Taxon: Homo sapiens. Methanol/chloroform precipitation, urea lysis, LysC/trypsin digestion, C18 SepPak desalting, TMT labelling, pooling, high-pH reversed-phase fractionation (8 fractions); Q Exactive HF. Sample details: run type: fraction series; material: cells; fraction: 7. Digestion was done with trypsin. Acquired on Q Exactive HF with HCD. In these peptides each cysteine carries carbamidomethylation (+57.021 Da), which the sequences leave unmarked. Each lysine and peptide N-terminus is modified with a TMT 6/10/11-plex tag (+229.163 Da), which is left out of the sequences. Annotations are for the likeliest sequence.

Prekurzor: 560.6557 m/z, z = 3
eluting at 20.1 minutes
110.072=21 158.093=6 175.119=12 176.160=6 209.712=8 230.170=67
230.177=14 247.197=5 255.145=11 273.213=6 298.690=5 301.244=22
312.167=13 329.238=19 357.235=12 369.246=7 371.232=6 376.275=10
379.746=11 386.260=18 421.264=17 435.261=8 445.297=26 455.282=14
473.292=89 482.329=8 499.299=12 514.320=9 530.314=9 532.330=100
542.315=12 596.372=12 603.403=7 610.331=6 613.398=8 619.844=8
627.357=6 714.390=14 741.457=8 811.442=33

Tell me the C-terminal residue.
Arginine, written R.

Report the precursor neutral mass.
A neutral mass of 1678.945 Da follows from (m/z − 1.00728) × 3.

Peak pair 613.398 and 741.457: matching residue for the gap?
Gap 128.059: glutamine (Q), residue mass 128.059.

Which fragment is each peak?
158.09 y1-NH3 | 175.12 y1 | 230.17 whole tag | 255.15 y2-NH3 | 298.69 b3-NH3^2 | 312.17 y3-NH3 | 371.23 b4^2 | 435.26 b5^2 | 482.33 b2-NH3 | 499.30 y5 | 596.37 b3-NH3 | 610.33 y6-NH3 | 613.40 b3 | 619.84 b9^2 | 627.36 y6 | 714.39 y7 | 741.46 b4 | 811.44 y8

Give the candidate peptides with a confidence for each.
RLNQQPSQGLGPR (99%)

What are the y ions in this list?
y1, y5, y6, y7 and y8.